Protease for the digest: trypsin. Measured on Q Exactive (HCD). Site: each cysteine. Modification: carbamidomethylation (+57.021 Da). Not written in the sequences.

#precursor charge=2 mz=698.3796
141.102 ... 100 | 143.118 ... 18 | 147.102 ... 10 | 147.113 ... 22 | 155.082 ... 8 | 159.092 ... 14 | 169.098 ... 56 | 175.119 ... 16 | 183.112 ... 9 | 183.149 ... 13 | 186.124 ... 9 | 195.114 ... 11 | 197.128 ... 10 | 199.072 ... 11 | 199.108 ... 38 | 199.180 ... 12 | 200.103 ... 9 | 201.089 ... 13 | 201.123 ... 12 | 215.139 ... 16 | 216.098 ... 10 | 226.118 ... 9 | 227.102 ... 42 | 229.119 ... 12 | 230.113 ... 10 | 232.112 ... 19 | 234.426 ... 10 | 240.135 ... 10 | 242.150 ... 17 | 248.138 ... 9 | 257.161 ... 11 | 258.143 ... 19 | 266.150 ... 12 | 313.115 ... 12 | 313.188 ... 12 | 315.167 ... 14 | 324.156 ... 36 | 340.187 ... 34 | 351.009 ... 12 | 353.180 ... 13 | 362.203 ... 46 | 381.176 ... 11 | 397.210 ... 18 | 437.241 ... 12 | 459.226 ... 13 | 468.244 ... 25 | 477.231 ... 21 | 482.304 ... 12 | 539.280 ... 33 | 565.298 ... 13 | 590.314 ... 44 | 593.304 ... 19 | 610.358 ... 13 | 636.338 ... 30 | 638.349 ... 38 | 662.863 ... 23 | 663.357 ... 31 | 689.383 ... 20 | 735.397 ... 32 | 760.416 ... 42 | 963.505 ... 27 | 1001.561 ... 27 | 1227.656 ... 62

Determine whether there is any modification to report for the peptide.
Modifications to report: none.

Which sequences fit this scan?
APPELQAVIDSQK, very strong, 99%

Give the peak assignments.
ion	m/z
y1	147.113
y3	362.203
y4	477.231
y5	590.314
y6	689.383
y7	760.416
y9	1001.561
y11	1227.656
y12²⁺	662.863
b2	169.098
b3	266.150
b6	636.338
y2-H2O	257.161
y2-NH3	258.143
b3-H2O	248.138
a2	141.102
int. PP	195.114
int. PE-CO	199.108
int. QA	200.103
int. ID-CO	201.123
int. SQ	216.098
int. PE	227.102
int. ID	229.119
int. LQ	242.150
int. LQA	313.188
int. PPE	324.156
int. PEL	340.187
int. PPEL	437.241
int. PELQ	468.244
int. PELQA	539.280
int. PPELQ	565.298
int. PELQAV	638.349

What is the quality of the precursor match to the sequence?
The m/z should be 698.3775 in theory, so the error is +2.9 ppm.

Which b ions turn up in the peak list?
b2, b3 and b6.

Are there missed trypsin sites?
The peptide contains none.

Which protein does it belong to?
Eukaryotic translation initiation factor 4E type 3 (MMYC01_204201, A0A175W2U2), residues 228 to 240.